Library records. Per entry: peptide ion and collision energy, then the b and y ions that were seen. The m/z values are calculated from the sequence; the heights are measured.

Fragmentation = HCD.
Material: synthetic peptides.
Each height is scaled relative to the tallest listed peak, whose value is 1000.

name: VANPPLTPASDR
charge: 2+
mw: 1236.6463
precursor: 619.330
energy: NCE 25
productMz: [171.113, 285.156, 382.208, 428.730, 477.256, 534.278, 545.268, 646.315, 759.400, 856.452, 953.505, 1067.548]
h: [40, 90, 20, 50, 1000, 170, 70, 30, 10, 120, 130, 10]
ion: ["b(2)", "b(3)", "b(4)", "y(8)^2", "y(9)^2", "y(10)^2", "y(5)", "y(6)", "y(7)", "y(8)", "y(9)", "y(10)"]

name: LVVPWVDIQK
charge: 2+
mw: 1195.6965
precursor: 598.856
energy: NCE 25
productMz: [147.113, 213.160, 312.228, 388.255, 394.719, 443.245, 492.779, 503.282, 602.351, 788.430, 885.483, 984.551]
h: [10, 890, 260, 20, 10, 890, 470, 30, 40, 60, 1000, 170]
ion: ["y(1)", "b(2)", "b(3)", "y(3)", "y(6)^2", "y(7)^2", "y(8)^2", "y(4)", "y(5)", "y(6)", "y(7)", "y(8)"]

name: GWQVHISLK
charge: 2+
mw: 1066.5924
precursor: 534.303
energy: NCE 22
productMz: [147.113, 244.108, 260.197, 347.229, 372.167, 412.753, 460.313, 471.235, 505.793, 597.372, 608.294, 696.440, 721.378, 808.410, 824.499, 921.494]
h: [170, 760, 90, 340, 460, 510, 220, 160, 130, 530, 170, 810, 260, 110, 1000, 190]
ion: ["y(1)", "b(2)", "y(2)", "y(3)", "b(3)", "y(7)^2", "y(4)", "b(4)", "y(8)^2", "y(5)", "b(5)", "y(6)", "b(6)", "b(7)", "y(7)", "b(8)"]

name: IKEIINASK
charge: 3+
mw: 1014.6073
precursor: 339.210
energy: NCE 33
productMz: [147.113, 234.145, 242.186, 299.202, 305.182, 356.224, 371.229, 419.225, 451.769, 484.313, 532.309, 645.393, 774.436]
h: [750, 1000, 330, 20, 550, 30, 950, 690, 20, 350, 120, 70, 60]
ion: ["y(1)", "y(2)", "b(2)", "b(5)^2", "y(3)", "b(6)^2", "b(3)", "y(4)", "y(8)^2", "b(4)", "y(5)", "y(6)", "y(7)"]

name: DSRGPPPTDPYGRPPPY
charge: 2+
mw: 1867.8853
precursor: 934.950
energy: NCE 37
productMz: [279.134, 359.167, 376.187, 416.189, 462.215, 473.239, 513.242, 610.294, 629.341, 678.833, 686.362, 698.834, 727.359, 747.360, 808.395, 849.425, 877.436, 923.422, 946.478, 1061.505, 1162.553, 1259.605, 1356.658, 1453.711, 1510.733]
h: [170, 200, 380, 100, 20, 400, 20, 20, 20, 70, 30, 100, 30, 10, 280, 10, 230, 890, 1000, 20, 10, 50, 50, 10, 10]
ion: ["y(2)", "b(3)", "y(3)", "b(4)", "b(9)^2", "y(4)", "b(5)", "b(6)", "y(5)", "y(12)^2", "y(6)", "b(13)^2", "y(13)^2", "b(14)^2", "b(8)", "y(7)", "y(16)^2", "b(9)", "y(8)", "y(9)", "y(10)", "y(11)", "y(12)", "y(13)", "y(14)"]

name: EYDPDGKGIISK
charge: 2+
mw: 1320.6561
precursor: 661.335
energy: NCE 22
productMz: [147.113, 234.145, 293.113, 347.229, 408.140, 409.243, 457.769, 515.282, 517.334, 596.814, 620.220, 702.451, 817.478, 914.531, 975.442, 1029.557, 1088.526, 1175.558]
h: [130, 250, 110, 90, 290, 40, 1000, 580, 90, 210, 50, 150, 60, 920, 90, 220, 160, 50]
ion: ["y(1)", "y(2)", "b(2)", "y(3)", "b(3)", "y(8)^2", "y(9)^2", "y(10)^2", "y(5)", "y(11)^2", "b(5)", "y(7)", "y(8)", "y(9)", "b(9)", "y(10)", "b(10)", "b(11)"]

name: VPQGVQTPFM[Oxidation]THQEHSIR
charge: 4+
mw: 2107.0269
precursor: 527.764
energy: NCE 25
productMz: [197.128, 325.187, 375.235, 382.208, 453.731, 466.891, 481.277, 500.574, 504.254, 577.772, 595.290, 609.336, 637.976, 651.306, 670.327, 699.833, 710.383, 750.357, 814.386]
h: [40, 20, 20, 50, 30, 490, 140, 60, 60, 160, 10, 260, 30, 160, 70, 1000, 110, 130, 20]
ion: ["b(2)", "b(3)", "y(3)", "b(4)", "y(7)^2", "y(11)^3", "b(5)", "y(12)^3", "y(8)^2", "y(9)^2", "y(15)^3", "b(6)", "y(16)^3", "y(10)^2", "b(12)^2", "y(11)^2", "b(7)", "y(12)^2", "y(13)^2"]

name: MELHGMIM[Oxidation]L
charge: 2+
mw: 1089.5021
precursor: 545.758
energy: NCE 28
productMz: [132.102, 261.090, 279.137, 392.221, 406.693, 480.211, 511.233, 568.255, 699.295, 717.342, 812.379, 830.426, 959.415]
h: [290, 190, 450, 50, 120, 190, 110, 140, 620, 30, 1000, 100, 440]
ion: ["y(1)", "b(2)", "y(2)", "y(3)", "b(7)^2", "b(8)^2", "b(4)", "b(5)", "b(6)", "y(6)", "b(7)", "y(7)", "b(8)"]

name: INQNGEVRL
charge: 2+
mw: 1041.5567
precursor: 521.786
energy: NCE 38
productMz: [132.102, 228.134, 288.203, 356.193, 387.271, 516.314, 573.336, 687.378, 815.437, 929.480]
h: [330, 280, 400, 50, 780, 250, 740, 1000, 910, 730]
ion: ["y(1)", "b(2)", "y(2)", "b(3)", "y(3)", "y(4)", "y(5)", "y(6)", "y(7)", "y(8)"]

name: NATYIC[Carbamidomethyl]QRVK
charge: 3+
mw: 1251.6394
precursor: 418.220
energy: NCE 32
productMz: [147.113, 186.087, 246.181, 265.674, 287.135, 345.689, 402.231, 402.282, 483.763, 530.341, 534.287, 563.282, 569.805, 690.372, 803.456, 966.519]
h: [140, 130, 40, 20, 10, 590, 730, 100, 450, 300, 230, 30, 70, 1000, 500, 90]
ion: ["y(1)", "b(2)", "y(2)", "y(4)^2", "b(3)", "y(5)^2", "y(6)^2", "y(3)", "y(7)^2", "y(4)", "y(8)^2", "b(5)", "y(9)^2", "y(5)", "y(6)", "y(7)"]

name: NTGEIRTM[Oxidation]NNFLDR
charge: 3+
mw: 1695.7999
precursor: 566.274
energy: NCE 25
productMz: [175.119, 216.098, 290.146, 402.162, 403.230, 550.298, 591.788, 648.330, 664.341, 712.851, 741.362, 778.384, 791.886]
h: [30, 140, 10, 10, 50, 40, 70, 180, 20, 100, 1000, 20, 100]
ion: ["y(1)", "b(2)", "y(2)", "b(4)", "y(3)", "y(4)", "y(9)^2", "y(10)^2", "y(5)", "y(11)^2", "y(12)^2", "y(6)", "y(13)^2"]